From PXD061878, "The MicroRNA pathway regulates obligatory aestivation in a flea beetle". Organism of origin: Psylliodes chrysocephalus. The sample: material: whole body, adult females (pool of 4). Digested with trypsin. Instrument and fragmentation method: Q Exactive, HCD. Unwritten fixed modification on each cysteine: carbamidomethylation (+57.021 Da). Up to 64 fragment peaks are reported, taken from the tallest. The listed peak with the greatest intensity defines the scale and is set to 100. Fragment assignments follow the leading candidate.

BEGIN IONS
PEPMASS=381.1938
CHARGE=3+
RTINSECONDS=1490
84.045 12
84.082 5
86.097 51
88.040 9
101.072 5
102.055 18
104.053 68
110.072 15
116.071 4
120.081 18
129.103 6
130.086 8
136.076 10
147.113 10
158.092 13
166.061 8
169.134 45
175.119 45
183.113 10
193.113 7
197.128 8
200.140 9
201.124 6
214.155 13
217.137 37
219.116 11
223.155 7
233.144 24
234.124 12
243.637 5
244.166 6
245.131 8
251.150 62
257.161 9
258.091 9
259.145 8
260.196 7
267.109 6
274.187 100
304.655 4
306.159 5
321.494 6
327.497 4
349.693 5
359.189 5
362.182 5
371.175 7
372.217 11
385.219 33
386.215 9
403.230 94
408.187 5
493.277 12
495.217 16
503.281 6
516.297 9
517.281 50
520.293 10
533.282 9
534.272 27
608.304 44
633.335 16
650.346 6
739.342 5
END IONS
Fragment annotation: 274.19 is y2, 403.23 is y3, 104.05 is M immonium, 251.15 is b2, 86.10 is L/I immonium, 175.12 is y1, 608.30 is b5, 385.22 is y3-H2O, 534.27 is y4, 102.06 is E immonium, 495.22 is int(HELD), 110.07 is H immonium, 158.09 is y1-NH3, 84.05 is E-H2O immonium, 493.28 is b4, 257.16 is y2-NH3, 88.04 is D immonium, 193.11 is y3-H2O²⁺, 223.16 is a2, 267.11 is int(HE), 739.34 is b6, 362.18 is b3-H2O, 304.66 is b5²⁺
Match: LHELDMEVR (confident)
Elemental formula: C48H80N14O16S
Cleavages seen: 6 of 8
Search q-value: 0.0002
Source protein: Paramyosin (PSYICH_LOCUS13448, A0A9P0GES1)
Protein positions: 451-459
Taxon: Psylliodes chrysocephalus
Order not shown by the fragments: L1-H2, E3-L4